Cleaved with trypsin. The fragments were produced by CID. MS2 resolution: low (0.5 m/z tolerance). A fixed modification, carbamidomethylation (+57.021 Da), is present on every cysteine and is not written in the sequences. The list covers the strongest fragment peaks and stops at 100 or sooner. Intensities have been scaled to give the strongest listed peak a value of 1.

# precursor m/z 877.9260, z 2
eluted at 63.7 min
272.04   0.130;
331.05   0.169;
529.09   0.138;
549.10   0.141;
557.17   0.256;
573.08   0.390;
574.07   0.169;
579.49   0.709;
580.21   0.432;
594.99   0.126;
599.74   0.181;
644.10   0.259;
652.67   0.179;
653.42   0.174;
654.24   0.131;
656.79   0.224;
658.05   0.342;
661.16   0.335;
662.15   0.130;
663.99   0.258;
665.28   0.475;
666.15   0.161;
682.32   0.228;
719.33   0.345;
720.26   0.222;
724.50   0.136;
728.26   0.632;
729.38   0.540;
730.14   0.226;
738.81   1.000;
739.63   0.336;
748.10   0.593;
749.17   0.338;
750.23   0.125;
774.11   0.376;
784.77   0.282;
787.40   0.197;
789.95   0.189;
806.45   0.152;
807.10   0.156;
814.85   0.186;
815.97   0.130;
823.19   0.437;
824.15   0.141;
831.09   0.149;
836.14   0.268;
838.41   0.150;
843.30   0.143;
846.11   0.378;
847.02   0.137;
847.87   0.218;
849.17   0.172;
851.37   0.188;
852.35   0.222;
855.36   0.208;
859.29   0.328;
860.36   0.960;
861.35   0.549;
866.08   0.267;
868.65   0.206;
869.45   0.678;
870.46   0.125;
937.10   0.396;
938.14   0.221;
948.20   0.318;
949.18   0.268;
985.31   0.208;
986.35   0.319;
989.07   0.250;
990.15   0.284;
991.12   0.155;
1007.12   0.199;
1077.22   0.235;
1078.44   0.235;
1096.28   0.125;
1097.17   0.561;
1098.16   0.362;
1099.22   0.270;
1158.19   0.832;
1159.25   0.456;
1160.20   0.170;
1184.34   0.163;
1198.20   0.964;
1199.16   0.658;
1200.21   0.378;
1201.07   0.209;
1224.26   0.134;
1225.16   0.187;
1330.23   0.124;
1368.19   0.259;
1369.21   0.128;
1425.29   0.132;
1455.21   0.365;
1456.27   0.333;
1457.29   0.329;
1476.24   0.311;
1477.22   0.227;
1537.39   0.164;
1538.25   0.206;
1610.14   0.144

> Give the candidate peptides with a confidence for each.
1. WLSGLTCTDENFIAK - 99%

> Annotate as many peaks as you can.
1198.20 -> y10, 869.45 -> precursor-NH3^2+, 1199.16 -> y10 13C, 728.26 -> y13^2+, 1097.17 -> y9, 937.10 -> y8, 1455.21 -> y13, 1098.16 -> y9 13C, 658.05 -> b6, 1456.27 -> y13 13C, 784.77 -> y14^2+, 836.14 -> y7, 1368.19 -> y12, 557.17 -> b5, 938.14 -> y8 13C, 868.65 -> precursor-H2O^2+, 599.74 -> y10^2+, 331.05 -> y3, 1537.39 -> b13, 549.10 -> y9^2+, 529.09 -> a5, 272.04 -> a2, 1369.21 -> y12 13C

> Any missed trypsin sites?
Zero.